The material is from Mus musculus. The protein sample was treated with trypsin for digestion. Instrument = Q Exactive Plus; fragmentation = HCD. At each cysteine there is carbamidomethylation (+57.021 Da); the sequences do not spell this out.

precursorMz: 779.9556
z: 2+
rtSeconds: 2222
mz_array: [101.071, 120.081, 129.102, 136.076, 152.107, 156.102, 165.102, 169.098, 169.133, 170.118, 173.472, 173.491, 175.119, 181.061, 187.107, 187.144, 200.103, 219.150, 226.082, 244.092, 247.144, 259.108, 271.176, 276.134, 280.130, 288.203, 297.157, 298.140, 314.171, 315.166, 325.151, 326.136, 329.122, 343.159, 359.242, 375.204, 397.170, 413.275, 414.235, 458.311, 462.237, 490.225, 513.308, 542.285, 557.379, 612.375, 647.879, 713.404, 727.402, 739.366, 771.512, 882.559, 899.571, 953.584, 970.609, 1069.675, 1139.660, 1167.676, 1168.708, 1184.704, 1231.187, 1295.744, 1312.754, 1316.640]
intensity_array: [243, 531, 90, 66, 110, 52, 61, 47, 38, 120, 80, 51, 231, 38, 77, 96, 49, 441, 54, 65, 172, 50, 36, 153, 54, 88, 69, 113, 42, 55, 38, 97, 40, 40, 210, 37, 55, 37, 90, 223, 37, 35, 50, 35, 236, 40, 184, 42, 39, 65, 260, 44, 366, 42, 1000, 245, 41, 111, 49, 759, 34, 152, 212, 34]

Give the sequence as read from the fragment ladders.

A precursor at m/z 779.9556 with charge 2+ means a neutral mass of 1557.897 Da.

The y ions, taken from the C-terminus, build up from water plus a proton (19.018):
y1 175.119: +156.101 = R
y2 288.203: +113.084 = L/I
y3 359.242: +71.039 = A
y4 458.311: +99.069 = V
y5 557.379: +99.068 = V
y? 771.512: +214.133 = perhaps L/I + T (order unknown)
y? 899.571: +128.059 = Q
y? 970.609: +71.038 = A
y? 1069.675: +99.066 = V
y? 1184.704: +115.029 = D
y? 1312.754: +128.050 = Q
Spacing between the final y ion and MH+: 246.15 = perhaps F + V (order unknown)

Here is the b series, read from the N-terminus and starting from a proton (1.007):
b2 247.144: +246.137 = perhaps F + V (order unknown)
b3 375.204: +128.060 = Q

What the steps support is <246.137>QDVAQ<214.133>VVALR; they leave the rest open. L = Leu or Ile.

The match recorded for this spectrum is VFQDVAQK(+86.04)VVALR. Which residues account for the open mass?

VF accounts for the 246.137 gap (calc. 246.137).
K(+86.04) accounts for the 214.133 gap (calc. 214.132).
The whole peptide comes to 1557.888 Da, against 1557.897 measured.

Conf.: high
Fragment ions:
| m/z | ion |
|---|---|
| 101.071 | Imm-Q |
| 120.081 | Imm-F |
| 175.119 | y1 |
| 200.103 | internal AQ |
| 219.150 | a2 |
| 244.092 | internal QD |
| 247.144 | b2 |
| 271.176 | y2-NH3 |
| 276.134 | internal FQ |
| 288.203 | y2 |
| 359.242 | y3 |
| 375.204 | b3 |
| 413.275 | internal K(+86.04)VV |
| 414.235 | internal AQK(+86.04) |
| 458.311 | y4 |
| 513.308 | internal VAQK(+86.04) |
| 557.379 | y5 |
| 647.879 | y11-H2O²⁺ |
| 771.512 | y6 |
| 899.571 | y7 |
| 953.584 | y8-NH3 |
| 970.609 | y8 |
| 1069.675 | y9 |
| 1167.676 | y10-NH3 |
| 1184.704 | y10 |
| 1295.744 | y11-NH3 |
| 1312.754 | y11 |